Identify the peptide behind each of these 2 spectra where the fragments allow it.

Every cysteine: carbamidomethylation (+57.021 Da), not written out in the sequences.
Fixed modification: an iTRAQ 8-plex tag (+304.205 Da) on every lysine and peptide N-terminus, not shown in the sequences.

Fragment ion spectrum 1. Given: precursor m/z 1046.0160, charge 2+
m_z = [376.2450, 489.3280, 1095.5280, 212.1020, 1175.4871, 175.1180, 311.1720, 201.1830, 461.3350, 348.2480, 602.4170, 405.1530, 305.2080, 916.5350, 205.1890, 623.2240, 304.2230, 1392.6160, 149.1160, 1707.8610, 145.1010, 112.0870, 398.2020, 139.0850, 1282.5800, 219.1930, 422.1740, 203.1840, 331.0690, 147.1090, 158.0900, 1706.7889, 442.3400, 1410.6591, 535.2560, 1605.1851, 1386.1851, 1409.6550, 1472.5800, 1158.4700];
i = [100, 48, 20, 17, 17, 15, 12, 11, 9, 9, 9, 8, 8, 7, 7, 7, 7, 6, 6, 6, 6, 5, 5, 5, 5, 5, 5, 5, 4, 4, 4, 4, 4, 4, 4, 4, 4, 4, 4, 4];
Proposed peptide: ALIQGEPNVSY[+79.9663]ICSR
Estimated probability: 60%
Also possible: ALIQGEPNVS[+79.9663]YICSR (confidence 35%)
The fragments leave the site open.
Assigned peaks (best match): 112.0870 (imm. R-NH3), 158.0900 (y(1)-NH3), 175.1180 (y(1)), 212.1020 (int(PN)), 305.2080 (tag ion), 348.2480 (a(1)), 376.2450 (b(1)), 398.2020 (int(PNVS)), 405.1530 (y(3)-NH3), 422.1740 (y(3)), 461.3350 (a(2)), 489.3280 (b(2)), 535.2560 (y(4)), 602.4170 (b(3)), 916.5350 (b(6)), 1158.4700 (y(9)-NH3), 1175.4871 (y(9)), 1472.5800 (y(12)-NH3)

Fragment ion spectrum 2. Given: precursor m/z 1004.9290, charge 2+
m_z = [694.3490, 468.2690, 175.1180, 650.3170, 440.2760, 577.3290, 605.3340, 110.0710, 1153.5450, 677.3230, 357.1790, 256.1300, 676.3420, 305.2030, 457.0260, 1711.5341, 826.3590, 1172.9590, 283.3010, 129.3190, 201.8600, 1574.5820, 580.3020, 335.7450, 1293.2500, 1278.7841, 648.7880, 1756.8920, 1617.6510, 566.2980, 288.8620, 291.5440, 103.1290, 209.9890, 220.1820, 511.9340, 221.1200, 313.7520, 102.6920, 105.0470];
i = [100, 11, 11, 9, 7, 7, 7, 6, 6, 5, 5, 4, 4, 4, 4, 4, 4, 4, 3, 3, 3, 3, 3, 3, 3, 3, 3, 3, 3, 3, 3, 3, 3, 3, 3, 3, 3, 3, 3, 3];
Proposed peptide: YHGHS[+79.9663]M[+15.9949]SDPGTTYR
Estimated probability: 50%
Also possible: YHGHSM[+15.9949]S[+79.9663]DPGTTYR (confidence 35%)
The fragments leave the site open.
Assigned peaks (best match): 110.0710 (imm. H), 175.1180 (y(1)), 256.1300 (int(PGT)), 357.1790 (int(PGTT)), 440.2760 (a(1)), 468.2690 (b(1)), 577.3290 (a(2)), 605.3340 (b(2)), 676.3420 (y(6)-H2O), 677.3230 (y(6)-NH3), 694.3490 (y(6))

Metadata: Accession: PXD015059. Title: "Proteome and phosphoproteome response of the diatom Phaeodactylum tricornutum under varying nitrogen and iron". Taxonomy: Phaeodactylum tricornutum. Conditions of this sample: material: cells. Proteins were digested with trypsin. Instrument for these spectra: LTQ Orbitrap Velos.